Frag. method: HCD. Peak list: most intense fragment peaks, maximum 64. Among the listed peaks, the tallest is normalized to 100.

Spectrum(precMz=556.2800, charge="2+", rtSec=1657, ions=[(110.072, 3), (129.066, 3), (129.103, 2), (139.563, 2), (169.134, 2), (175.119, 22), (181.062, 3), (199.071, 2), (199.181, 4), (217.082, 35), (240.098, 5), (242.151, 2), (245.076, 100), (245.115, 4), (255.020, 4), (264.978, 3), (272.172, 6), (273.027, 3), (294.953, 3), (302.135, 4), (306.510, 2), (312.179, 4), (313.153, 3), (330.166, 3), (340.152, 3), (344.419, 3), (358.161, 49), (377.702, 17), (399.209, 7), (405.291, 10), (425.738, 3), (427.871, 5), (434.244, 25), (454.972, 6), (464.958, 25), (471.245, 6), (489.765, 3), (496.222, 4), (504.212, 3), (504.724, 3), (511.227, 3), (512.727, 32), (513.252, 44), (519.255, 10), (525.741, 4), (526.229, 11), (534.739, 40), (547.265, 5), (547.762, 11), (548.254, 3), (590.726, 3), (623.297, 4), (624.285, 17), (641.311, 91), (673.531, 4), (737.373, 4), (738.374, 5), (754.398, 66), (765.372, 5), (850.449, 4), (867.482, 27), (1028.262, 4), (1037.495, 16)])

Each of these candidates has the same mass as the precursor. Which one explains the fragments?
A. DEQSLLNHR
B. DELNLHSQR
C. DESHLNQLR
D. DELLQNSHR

Answer D: DELLQNSHR.

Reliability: 0.99
Peaks accounted for: 110.07 [immonium H], 175.12 [y1], 217.08 [a2], 242.15 [int LQ], 245.08 [b2], 312.18 [y2], 330.17 [a3], 340.15 [b3-H2O], 358.16 [b3], 377.70 [y6++], 399.21 [y3], 434.24 [y7++], 471.25 [b4], 496.22 [y4-NH3], 513.25 [y4], 547.76 [parent-NH3++], 623.30 [y5-H2O], 624.29 [y5-NH3], 641.31 [y5], 737.37 [y6-NH3], 754.40 [y6], 850.45 [y7-NH3], 867.48 [y7]